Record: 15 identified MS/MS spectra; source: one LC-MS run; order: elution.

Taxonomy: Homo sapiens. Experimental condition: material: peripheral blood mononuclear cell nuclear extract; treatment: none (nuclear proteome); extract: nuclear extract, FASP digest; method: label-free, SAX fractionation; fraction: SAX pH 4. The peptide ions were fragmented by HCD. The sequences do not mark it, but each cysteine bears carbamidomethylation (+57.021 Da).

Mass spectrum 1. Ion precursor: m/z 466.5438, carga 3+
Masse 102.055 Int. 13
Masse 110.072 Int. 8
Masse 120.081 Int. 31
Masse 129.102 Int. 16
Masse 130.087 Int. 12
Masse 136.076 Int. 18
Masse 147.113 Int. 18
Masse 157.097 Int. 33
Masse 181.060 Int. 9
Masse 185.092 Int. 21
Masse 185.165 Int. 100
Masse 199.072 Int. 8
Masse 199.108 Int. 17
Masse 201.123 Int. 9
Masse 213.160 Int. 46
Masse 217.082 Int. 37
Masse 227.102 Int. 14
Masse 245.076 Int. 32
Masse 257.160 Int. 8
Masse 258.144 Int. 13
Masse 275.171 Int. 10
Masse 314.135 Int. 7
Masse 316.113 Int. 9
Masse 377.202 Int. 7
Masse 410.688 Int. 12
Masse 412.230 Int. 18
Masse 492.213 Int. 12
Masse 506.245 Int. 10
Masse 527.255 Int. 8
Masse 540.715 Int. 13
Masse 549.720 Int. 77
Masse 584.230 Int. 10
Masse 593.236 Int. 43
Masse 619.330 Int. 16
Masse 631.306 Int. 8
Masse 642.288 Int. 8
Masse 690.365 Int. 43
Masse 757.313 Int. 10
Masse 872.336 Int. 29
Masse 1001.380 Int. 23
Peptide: VLSPEDDDDHQK [99%]
Mods: none
Chemical formula: C57H88N16O25
Source protein: Zinc finger protein 384 (ZNF384, Q8TF68)
Observed mass: 1396.610 Da
Fragment matches:
m/z 102.055: imm(E)
m/z 110.072: imm(H)
m/z 129.102: y1-H2O
m/z 130.087: y1-NH3
m/z 147.113: y1
m/z 157.097: int SP-CO
m/z 185.092: int SP
m/z 185.165: a2
m/z 199.108: int PE-CO
m/z 201.123: int LS
m/z 213.160: b2
m/z 217.082: int ED-CO
m/z 227.102: int PE
m/z 245.076: int ED
m/z 257.160: y2-H2O
m/z 258.144: y2-NH3
m/z 275.171: y2
m/z 314.135: int SPE
m/z 412.230: y3
m/z 527.255: y4
m/z 540.715: y9-H2O++
m/z 549.720: y9++
m/z 584.230: y10-H2O++
m/z 593.236: y10++
m/z 642.288: y5
m/z 757.313: y6
m/z 872.336: y7
m/z 1001.380: y8

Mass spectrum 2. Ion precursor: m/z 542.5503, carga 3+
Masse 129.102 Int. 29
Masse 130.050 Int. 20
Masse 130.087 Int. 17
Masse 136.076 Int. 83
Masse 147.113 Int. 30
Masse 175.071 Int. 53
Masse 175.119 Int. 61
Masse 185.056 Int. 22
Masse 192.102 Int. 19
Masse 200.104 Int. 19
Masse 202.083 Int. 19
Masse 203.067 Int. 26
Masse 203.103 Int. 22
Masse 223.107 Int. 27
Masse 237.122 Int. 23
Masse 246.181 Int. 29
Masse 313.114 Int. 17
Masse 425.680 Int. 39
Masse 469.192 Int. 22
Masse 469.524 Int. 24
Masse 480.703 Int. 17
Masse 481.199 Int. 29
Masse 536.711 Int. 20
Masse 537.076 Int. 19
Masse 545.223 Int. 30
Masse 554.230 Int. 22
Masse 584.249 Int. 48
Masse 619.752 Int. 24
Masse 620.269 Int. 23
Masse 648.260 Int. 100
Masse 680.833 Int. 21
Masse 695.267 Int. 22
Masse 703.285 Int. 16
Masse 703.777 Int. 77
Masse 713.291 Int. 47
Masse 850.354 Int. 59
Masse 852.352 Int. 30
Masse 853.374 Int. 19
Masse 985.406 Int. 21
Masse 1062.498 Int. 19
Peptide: DSQGMEQHEYMDR [99%]
Mods: none
Chemical formula: C64H96N20O26S2
Source protein: Ragulator complex protein LAMTOR1 (LAMTOR1, Q6IAA8)
Observed mass: 1624.629 Da
Fragment matches:
m/z 136.076: imm(Y)
m/z 175.071: a2
m/z 175.119: y1
m/z 185.056: b2-H2O
m/z 203.067: b2
m/z 313.114: b3-H2O
m/z 425.680: y6++
m/z 480.703: y7-H2O++
m/z 481.199: y7-NH3++
m/z 545.223: y8-H2O++
m/z 554.230: y8++
m/z 584.249: y4
m/z 619.752: y9++
m/z 648.260: y10++
m/z 703.285: y11-H2O++
m/z 703.777: y11-NH3++
m/z 713.291: y5
m/z 850.354: y6

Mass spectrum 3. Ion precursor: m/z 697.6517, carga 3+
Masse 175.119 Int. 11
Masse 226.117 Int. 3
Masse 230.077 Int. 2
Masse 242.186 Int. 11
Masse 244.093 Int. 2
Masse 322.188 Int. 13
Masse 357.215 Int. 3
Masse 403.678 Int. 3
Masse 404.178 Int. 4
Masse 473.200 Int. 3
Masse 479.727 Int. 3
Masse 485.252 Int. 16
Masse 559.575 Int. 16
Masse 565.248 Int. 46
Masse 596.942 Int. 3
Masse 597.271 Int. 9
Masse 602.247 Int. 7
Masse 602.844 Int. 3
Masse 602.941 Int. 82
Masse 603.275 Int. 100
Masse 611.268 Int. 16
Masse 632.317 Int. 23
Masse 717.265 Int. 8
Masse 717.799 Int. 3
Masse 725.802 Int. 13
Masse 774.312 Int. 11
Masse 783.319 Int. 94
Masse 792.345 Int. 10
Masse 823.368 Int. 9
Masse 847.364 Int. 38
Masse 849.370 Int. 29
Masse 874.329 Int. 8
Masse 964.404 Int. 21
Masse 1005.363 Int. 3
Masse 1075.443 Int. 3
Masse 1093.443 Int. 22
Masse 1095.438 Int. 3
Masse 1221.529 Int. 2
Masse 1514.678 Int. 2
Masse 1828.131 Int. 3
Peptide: (+42.01)-NKIKDNDKEDGCFYFR [90%]
Mods: acetylation on the N-terminus
Chemical formula: C91H135N25O30S
Source protein: Structural maintenance of chromosomes flexible hinge domain-containing protein 1 (SMCHD1, A6NHR9)
Observed mass: 2089.933 Da
Fragment matches:
m/z 175.119: y1
m/z 230.077: int DN
m/z 242.186: int KI
m/z 322.188: y2
m/z 357.215: int IKD
m/z 473.200: int KDND
m/z 485.252: y3
m/z 565.248: y13+++
m/z 602.941: y14+++
m/z 603.275: y14+++ isotope
m/z 611.268: y9++
m/z 632.317: y4
m/z 725.802: y11++
m/z 774.312: y12-H2O++
m/z 783.319: y12++
m/z 792.345: y5
m/z 847.364: y13++
m/z 849.370: y6
m/z 964.404: y7
m/z 1075.443: y8-H2O
m/z 1093.443: y8
m/z 1221.529: y9

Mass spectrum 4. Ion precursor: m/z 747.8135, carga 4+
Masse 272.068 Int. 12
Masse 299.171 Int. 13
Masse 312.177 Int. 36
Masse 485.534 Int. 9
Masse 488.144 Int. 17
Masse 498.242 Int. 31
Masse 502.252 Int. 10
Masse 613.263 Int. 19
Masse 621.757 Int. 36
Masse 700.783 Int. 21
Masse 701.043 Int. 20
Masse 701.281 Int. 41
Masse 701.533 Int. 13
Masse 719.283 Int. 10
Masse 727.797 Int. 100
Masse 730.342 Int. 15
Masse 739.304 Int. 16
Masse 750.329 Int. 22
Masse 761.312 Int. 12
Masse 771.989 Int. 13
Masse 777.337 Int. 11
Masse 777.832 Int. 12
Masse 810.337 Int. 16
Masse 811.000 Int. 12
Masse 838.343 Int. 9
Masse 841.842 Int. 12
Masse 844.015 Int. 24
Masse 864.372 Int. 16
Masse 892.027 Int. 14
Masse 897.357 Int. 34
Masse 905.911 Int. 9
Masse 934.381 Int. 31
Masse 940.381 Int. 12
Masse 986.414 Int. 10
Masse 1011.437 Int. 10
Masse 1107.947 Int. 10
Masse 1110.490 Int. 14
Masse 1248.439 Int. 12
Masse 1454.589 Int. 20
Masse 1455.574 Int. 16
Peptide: GIQCTDVDECKEVPDACFNHN(+0.98)GEHR [99%]
Mods: deamidation on N21
Chemical formula: C120H182N38O46S3
Source protein: Thrombospondin-1 (THBS1, P07996)
Observed mass: 2987.225 Da
Fragment matches:
m/z 299.171: b3
m/z 312.177: y2
m/z 485.534: y12+++
m/z 498.242: y4
m/z 613.263: y5
m/z 621.757: y10++
m/z 719.283: y12-NH3++
m/z 727.797: y12++
m/z 750.329: y6
m/z 771.989: y19+++
m/z 777.337: y13++
m/z 777.832: y13++ isotope
m/z 810.337: y20+++
m/z 841.842: y14++
m/z 844.015: y21+++
m/z 864.372: y7
m/z 897.357: y22+++
m/z 905.911: y15++
m/z 1011.437: y8
m/z 1107.947: y18++
m/z 1454.589: y12

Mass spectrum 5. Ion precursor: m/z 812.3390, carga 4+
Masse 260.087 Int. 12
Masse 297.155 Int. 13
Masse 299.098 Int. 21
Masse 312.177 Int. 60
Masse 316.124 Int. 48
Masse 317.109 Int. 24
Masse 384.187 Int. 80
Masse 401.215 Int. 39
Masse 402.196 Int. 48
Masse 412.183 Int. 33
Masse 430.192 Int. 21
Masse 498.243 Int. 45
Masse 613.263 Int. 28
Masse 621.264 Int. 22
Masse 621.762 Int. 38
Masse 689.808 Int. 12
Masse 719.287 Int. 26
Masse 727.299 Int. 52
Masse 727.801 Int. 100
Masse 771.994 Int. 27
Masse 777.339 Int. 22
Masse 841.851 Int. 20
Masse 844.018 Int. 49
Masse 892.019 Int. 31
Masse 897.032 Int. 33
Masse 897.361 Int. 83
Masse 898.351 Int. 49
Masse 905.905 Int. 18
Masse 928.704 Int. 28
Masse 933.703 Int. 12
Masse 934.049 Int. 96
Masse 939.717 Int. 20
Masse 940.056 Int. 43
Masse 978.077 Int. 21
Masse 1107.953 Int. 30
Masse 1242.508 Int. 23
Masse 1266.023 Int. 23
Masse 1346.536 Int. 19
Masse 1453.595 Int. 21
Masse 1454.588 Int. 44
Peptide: SGNGIQCTDVDECKEVPDACFNHN(+0.98)GEHR [98%]
Mods: deamidation on N24
Chemical formula: C129H196N42O51S3
Source protein: Thrombospondin-1 (THBS1, P07996)
Observed mass: 3245.327 Da
Fragment matches:
m/z 299.098: b4-NH3
m/z 312.177: y2
m/z 316.124: b4
m/z 412.183: b5-NH3
m/z 498.243: y4
m/z 613.263: y5
m/z 621.762: y10++
m/z 719.287: y12-NH3++
m/z 727.801: y12++
m/z 771.994: y19+++
m/z 777.339: y13++
m/z 841.851: y14++
m/z 844.018: y21+++
m/z 897.361: y22+++
m/z 905.905: y15++
m/z 940.056: y23+++
m/z 1107.953: y18++
m/z 1242.508: y10
m/z 1454.588: y12

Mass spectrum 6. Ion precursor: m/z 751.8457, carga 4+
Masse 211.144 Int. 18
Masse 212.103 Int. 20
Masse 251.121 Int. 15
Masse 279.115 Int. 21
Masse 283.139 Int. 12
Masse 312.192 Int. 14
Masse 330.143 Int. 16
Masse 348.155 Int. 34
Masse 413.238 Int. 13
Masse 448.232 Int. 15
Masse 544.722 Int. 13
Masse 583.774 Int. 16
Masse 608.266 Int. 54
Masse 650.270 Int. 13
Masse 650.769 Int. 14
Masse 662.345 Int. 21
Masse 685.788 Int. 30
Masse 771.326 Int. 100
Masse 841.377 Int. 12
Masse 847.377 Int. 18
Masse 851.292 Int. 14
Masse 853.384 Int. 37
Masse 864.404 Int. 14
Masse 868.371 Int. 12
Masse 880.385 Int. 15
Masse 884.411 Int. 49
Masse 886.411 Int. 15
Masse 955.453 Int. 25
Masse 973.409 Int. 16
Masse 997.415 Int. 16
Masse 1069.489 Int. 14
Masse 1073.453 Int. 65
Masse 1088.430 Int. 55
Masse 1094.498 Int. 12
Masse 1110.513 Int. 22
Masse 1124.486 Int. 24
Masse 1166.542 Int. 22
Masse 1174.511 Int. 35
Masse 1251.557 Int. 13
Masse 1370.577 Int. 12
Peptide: EAFVPLTTPSSN(+0.98)HSFHTGNDSDSGTLER [85%]
Mods: deamidation on N12
Chemical formula: C127H190N36O49
Source protein: Rho GTPase-activating protein 17 (ARHGAP17, Q68EM7)
Observed mass: 3003.354 Da
Fragment matches:
m/z 312.192: int PLT
m/z 330.143: b3-H2O
m/z 348.155: b3
m/z 413.238: int PLTT
m/z 662.345: y6
m/z 847.377: y8-NH3
m/z 853.384: y24+++
m/z 864.404: y8
m/z 880.385: y16++
m/z 886.411: y25+++
m/z 1073.453: y20++
m/z 1174.511: y22++
m/z 1251.557: y12
m/z 1370.577: y13-H2O

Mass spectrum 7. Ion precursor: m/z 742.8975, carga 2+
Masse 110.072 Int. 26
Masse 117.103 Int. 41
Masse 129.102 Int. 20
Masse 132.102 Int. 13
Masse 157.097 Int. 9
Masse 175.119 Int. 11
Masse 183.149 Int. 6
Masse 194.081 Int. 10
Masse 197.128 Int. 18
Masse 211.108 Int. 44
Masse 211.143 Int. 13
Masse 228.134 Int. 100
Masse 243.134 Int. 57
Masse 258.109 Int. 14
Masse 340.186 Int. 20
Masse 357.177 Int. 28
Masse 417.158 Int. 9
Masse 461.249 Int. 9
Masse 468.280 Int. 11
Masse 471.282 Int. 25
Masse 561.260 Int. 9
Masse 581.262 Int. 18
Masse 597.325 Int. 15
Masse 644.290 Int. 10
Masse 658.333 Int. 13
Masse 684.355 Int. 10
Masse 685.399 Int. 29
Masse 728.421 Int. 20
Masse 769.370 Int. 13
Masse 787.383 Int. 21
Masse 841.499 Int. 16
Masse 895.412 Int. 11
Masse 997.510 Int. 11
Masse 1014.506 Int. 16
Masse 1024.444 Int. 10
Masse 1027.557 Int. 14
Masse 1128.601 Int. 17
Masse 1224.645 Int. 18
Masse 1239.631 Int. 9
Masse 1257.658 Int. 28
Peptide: VQETGEIKEPLEI [99%]
Mods: none
Chemical formula: C65H109N15O24
Source protein: Intermembrane lipid transfer protein VPS13C (VPS13C, Q709C8)
Observed mass: 1483.780 Da
Fragment matches:
m/z 132.102: y1
m/z 183.149: int PL-CO
m/z 211.108: b2-NH3
m/z 211.143: int PL
m/z 228.134: b2
m/z 243.134: y2-H2O
m/z 258.109: int QE
m/z 340.186: int EPL
m/z 357.177: b3
m/z 417.158: int ETGE
m/z 468.280: int IKEP
m/z 471.282: y4
m/z 644.290: b6
m/z 684.355: y12-H2O++
m/z 728.421: y6
m/z 841.499: y7
m/z 1014.506: b9
m/z 1027.557: y9
m/z 1128.601: y10
m/z 1224.645: b11
m/z 1239.631: y11-H2O
m/z 1257.658: y11

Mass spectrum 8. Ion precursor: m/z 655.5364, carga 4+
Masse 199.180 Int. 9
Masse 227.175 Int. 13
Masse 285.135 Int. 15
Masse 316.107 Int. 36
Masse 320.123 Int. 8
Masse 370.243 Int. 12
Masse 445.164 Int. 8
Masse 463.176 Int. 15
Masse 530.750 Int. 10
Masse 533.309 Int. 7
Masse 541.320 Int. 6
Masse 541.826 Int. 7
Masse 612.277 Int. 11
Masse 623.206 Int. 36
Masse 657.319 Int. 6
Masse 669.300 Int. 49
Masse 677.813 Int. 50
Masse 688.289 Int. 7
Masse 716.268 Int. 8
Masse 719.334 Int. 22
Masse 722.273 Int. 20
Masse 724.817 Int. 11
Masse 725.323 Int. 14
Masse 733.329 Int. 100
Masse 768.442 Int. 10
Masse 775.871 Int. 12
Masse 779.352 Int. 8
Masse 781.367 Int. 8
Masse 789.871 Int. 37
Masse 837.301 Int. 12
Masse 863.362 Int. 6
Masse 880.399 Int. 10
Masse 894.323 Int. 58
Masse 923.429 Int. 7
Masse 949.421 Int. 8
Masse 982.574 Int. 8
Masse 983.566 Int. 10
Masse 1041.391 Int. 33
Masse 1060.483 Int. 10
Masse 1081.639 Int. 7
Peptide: KGLAYCETHYNQLFGDVCFHC [99%]
Mods: only the fixed ones
Chemical formula: C115H163N31O34S3
Source protein: LIM and senescent cell antigen-like-containing domain protein 1 (LIMS1, P48059)
Observed mass: 2618.116 Da
Fragment matches:
m/z 285.135: int FH
m/z 316.107: y2
m/z 320.123: int FGD
m/z 370.243: b4
m/z 445.164: y3-H2O
m/z 463.176: y3
m/z 530.750: b9++
m/z 533.309: b5
m/z 612.277: b10++
m/z 623.206: y4
m/z 669.300: b11++
m/z 722.273: y5
m/z 724.817: b12-NH3++
m/z 725.323: b12-NH3++ isotope
m/z 733.329: b12++
m/z 789.871: b13++
m/z 837.301: y6
m/z 894.323: y7
m/z 923.429: b8
m/z 949.421: b16++
m/z 1041.391: y8
m/z 1060.483: b9

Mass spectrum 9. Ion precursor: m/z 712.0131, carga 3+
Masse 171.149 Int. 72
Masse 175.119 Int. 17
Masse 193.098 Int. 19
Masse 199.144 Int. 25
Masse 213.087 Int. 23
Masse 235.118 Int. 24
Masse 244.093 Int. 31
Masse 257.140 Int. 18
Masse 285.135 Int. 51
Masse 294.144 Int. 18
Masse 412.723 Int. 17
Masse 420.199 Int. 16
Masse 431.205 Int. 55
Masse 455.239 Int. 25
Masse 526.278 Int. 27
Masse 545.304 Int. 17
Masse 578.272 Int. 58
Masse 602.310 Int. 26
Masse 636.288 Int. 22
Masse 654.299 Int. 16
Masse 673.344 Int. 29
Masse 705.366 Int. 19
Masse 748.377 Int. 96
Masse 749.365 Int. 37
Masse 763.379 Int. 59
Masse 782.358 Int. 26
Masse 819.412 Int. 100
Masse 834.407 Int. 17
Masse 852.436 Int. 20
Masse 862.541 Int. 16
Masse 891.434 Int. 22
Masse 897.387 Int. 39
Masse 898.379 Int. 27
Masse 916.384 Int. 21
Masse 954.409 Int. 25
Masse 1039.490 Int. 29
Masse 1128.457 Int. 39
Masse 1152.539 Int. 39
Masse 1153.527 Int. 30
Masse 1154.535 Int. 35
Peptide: VVPHGQSFQN(+0.98)GYAGIFHFQ [95%]
Mods: deamidation on N10
Chemical formula: C100H136N26O27
Source protein: Calpain-1 catalytic subunit (CAPN1, P07384)
Observed mass: 2133.017 Da
Fragment matches:
m/z 171.149: a2
m/z 199.144: b2
m/z 235.118: int PH
m/z 244.093: int QN(+0.98)
m/z 257.140: int FH-CO
m/z 285.135: int FH
m/z 294.144: y2
m/z 420.199: int PHGQ
m/z 431.205: y3
m/z 455.239: int GIFH
m/z 578.272: y4
m/z 654.299: int PHGQSF
m/z 705.366: b7
m/z 748.377: y6
m/z 819.412: y7
m/z 852.436: b8
m/z 1039.490: y9
m/z 1152.539: b11
m/z 1154.535: y10

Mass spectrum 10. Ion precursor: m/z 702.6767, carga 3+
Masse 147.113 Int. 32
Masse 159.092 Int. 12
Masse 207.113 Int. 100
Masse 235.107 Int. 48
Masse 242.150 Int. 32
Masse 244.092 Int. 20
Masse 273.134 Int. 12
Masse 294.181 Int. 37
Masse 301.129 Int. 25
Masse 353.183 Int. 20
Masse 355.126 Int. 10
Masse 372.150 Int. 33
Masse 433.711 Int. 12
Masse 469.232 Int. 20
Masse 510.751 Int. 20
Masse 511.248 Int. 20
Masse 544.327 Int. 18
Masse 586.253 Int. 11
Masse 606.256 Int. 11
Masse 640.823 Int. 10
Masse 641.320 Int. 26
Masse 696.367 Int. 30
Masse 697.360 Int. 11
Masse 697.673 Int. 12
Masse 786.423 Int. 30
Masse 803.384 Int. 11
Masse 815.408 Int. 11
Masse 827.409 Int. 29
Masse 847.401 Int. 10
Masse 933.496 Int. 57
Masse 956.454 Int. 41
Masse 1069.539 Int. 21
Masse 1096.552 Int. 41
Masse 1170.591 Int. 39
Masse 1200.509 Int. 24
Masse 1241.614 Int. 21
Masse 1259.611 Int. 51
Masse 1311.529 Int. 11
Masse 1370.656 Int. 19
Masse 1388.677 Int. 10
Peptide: YANEQLQYYFNQHIFK [99%]
Mods: none
Chemical formula: C100H136N24O27
Source protein: Unconventional myosin-IXb (MYO9B, Q13459)
Observed mass: 2105.008 Da
Fragment matches:
m/z 147.113: y1
m/z 207.113: a2
m/z 235.107: b2
m/z 242.150: int QL
m/z 244.092: int NE
m/z 294.181: y2
m/z 372.150: int NEQ
m/z 544.327: y4
m/z 606.256: b5
m/z 786.423: y6
m/z 847.401: b7
m/z 933.496: y7
m/z 1096.552: y8
m/z 1259.611: y9
m/z 1370.656: y10-NH3

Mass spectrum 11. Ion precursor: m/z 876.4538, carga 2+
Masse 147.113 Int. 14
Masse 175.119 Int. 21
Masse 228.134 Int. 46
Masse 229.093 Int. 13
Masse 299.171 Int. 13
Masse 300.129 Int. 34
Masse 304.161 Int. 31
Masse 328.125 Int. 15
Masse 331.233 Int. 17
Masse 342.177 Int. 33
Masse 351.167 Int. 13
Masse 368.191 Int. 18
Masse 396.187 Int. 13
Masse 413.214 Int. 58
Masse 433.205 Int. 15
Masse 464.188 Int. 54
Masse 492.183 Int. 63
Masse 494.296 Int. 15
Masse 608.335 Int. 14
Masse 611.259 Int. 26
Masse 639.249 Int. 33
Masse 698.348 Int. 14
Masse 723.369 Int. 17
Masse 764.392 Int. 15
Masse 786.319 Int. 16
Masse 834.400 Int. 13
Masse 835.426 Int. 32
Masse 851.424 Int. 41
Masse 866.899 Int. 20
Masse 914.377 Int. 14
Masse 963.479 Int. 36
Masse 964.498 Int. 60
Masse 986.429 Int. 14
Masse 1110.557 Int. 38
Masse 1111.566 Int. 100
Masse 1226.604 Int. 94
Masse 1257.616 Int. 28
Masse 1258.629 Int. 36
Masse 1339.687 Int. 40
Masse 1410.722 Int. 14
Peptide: INNAIDFIQDNYALK [99%]
Mods: none
Chemical formula: C79H122N20O25
Source protein: Multimerin-1 (MMRN1, Q13201)
Observed mass: 1750.893 Da
Fragment matches:
m/z 147.113: y1
m/z 228.134: b2
m/z 229.093: int NN
m/z 299.171: int NAI
m/z 300.129: int NNA
m/z 331.233: y3
m/z 342.177: b3
m/z 396.187: b4-NH3
m/z 413.214: b4
m/z 494.296: y4
m/z 608.335: y5
m/z 723.369: y6
m/z 834.400: y7-NH3
m/z 851.424: y7
m/z 1111.566: y9
m/z 1226.604: y10
m/z 1339.687: y11
m/z 1410.722: y12

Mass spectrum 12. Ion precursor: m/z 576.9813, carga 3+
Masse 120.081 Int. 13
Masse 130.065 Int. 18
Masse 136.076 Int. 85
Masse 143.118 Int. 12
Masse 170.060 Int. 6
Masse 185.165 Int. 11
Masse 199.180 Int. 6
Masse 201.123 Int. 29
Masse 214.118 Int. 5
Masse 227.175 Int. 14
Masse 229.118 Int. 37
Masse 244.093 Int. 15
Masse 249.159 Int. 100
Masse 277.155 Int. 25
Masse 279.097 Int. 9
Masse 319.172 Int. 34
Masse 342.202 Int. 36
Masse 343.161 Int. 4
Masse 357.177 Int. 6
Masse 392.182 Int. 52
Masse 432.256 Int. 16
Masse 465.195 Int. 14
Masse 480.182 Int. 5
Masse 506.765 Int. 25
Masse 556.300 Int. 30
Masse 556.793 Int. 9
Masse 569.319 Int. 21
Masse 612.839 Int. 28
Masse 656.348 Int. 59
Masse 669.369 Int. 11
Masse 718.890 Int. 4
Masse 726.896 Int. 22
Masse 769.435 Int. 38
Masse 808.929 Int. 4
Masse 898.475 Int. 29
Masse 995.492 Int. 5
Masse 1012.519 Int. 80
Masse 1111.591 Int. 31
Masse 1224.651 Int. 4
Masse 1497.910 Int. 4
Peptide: LYDLLVNEISHIGSR [99%]
Mods: none
Chemical formula: C77H125N21O24
Source protein: Serine-protein kinase ATM (ATM, Q13315)
Observed mass: 1727.922 Da
Fragment matches:
m/z 136.076: imm(Y)
m/z 199.180: int LL-CO
m/z 201.123: int IS
m/z 214.118: int VN
m/z 227.175: int LL
m/z 229.118: int DL
m/z 244.093: int NE
m/z 249.159: a2
m/z 277.155: b2
m/z 279.097: int YD
m/z 319.172: y3
m/z 342.202: int DLL
m/z 343.161: int VNE
m/z 357.177: int NEI
m/z 392.182: b3
m/z 432.256: y4
m/z 506.765: y9++
m/z 556.300: y10++
m/z 569.319: y5
m/z 612.839: y11++
m/z 656.348: y6
m/z 669.369: y12++
m/z 726.896: y13++
m/z 769.435: y7
m/z 898.475: y8
m/z 995.492: y9-NH3
m/z 1012.519: y9
m/z 1111.591: y10
m/z 1224.651: y11

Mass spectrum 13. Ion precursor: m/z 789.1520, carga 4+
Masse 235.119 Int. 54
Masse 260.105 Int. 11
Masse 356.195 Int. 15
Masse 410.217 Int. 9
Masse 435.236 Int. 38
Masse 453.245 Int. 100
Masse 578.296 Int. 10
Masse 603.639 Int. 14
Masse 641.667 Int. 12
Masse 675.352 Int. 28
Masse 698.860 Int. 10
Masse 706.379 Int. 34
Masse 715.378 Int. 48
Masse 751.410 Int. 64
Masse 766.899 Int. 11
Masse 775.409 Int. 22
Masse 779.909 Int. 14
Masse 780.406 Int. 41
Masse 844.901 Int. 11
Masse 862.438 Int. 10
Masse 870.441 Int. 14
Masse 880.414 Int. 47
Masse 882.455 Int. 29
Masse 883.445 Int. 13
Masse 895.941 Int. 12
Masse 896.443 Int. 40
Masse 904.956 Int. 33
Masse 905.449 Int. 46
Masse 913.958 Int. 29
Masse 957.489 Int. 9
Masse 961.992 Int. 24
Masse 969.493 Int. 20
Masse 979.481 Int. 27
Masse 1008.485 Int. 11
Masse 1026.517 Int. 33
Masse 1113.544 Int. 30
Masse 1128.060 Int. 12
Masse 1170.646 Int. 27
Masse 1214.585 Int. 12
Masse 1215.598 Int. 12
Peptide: QVHRPLQTPDLSGFYSLTSGSMGQLPHTV [90%]
Mods: none
Chemical formula: C139H217N39O43S
Source protein: Transcription factor 7 (TCF7, P36402)
Observed mass: 3152.579 Da
Fragment matches:
m/z 235.119: int PH
m/z 356.195: y3
m/z 435.236: y4-H2O
m/z 453.245: y4
m/z 578.296: b10-NH3++
m/z 698.860: y14-H2O++
m/z 706.379: b13-H2O++
m/z 715.378: b13++
m/z 751.410: y7
m/z 779.909: b14-H2O++
m/z 780.406: b14-NH3++
m/z 870.441: b15++
m/z 882.455: y8
m/z 904.956: b16-H2O++
m/z 905.449: b16-NH3++
m/z 913.958: b16++
m/z 961.992: b17-NH3++
m/z 969.493: y9
m/z 1008.485: y10-H2O
m/z 1026.517: y10
m/z 1113.544: y11
m/z 1128.060: b21-NH3++
m/z 1214.585: y12
m/z 1215.598: y12 isotope

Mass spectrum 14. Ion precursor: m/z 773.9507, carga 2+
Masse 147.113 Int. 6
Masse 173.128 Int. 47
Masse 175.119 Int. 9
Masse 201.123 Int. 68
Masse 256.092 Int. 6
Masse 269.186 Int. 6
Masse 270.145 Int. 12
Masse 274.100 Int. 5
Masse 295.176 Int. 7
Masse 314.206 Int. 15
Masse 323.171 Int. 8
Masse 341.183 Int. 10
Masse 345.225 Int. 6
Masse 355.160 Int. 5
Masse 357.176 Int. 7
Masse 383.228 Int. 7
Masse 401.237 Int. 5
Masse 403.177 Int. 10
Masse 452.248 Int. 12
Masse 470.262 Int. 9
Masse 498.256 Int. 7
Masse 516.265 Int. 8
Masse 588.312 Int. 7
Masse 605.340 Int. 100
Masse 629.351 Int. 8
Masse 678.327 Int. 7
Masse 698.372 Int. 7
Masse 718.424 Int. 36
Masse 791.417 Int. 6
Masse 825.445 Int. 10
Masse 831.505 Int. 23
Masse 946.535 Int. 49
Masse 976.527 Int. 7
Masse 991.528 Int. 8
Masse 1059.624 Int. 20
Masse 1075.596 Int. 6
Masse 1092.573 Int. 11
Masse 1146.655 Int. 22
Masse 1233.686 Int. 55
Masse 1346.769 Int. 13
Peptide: SIISSLDLLPYGLR [99%]
Mods: none
Chemical formula: C71H119N17O21
Source protein: Ras GTPase-activating-like protein IQGAP2 (IQGAP2, Q13576)
Observed mass: 1545.887 Da
Fragment matches:
m/z 173.128: a2
m/z 175.119: y1
m/z 201.123: b2
m/z 314.206: b3
m/z 345.225: y3
m/z 383.228: b4-H2O
m/z 401.237: b4
m/z 470.262: b5-H2O
m/z 588.312: y5-NH3
m/z 605.340: y5
m/z 698.372: b7-H2O
m/z 718.424: y6
m/z 831.505: y7
m/z 946.535: y8
m/z 1059.624: y9
m/z 1146.655: y10
m/z 1233.686: y11
m/z 1346.769: y12

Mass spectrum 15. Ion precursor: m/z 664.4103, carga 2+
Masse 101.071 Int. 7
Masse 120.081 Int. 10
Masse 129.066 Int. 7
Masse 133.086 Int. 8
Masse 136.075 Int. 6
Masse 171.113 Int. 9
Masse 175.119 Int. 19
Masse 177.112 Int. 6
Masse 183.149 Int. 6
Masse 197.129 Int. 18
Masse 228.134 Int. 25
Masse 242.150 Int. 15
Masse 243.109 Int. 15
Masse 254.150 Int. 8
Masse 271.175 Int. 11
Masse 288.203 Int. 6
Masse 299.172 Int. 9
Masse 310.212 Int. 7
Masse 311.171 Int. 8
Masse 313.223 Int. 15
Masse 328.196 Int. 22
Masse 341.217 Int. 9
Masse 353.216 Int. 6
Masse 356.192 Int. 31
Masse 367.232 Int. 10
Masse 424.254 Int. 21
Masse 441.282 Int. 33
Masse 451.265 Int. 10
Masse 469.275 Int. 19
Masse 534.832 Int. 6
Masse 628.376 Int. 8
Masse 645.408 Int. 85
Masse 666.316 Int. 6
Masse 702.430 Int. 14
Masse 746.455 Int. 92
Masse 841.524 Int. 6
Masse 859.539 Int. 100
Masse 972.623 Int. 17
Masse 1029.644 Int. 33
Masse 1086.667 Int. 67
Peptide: GALGGLLTPLFLR [99%]
Mods: none
Chemical formula: C63H106N16O15
Source protein: Transmembrane protein 161A (TMEM161A, Q9NX61)
Observed mass: 1326.806 Da
Fragment matches:
m/z 101.071: a2
m/z 120.081: imm(F)
m/z 129.066: b2
m/z 171.113: int LG
m/z 175.119: y1
m/z 228.134: int LGG
m/z 242.150: b3
m/z 271.175: y2-NH3
m/z 288.203: y2
m/z 299.172: b4
m/z 328.196: a5
m/z 341.217: int LGGL
m/z 356.192: b5
m/z 441.282: a6
m/z 451.265: b6-H2O
m/z 469.275: b6
m/z 534.832: y10-H2O++
m/z 628.376: y5-NH3
m/z 645.408: y5
m/z 746.455: y6
m/z 841.524: y7-H2O
m/z 859.539: y7
m/z 972.623: y8
m/z 1029.644: y9
m/z 1086.667: y10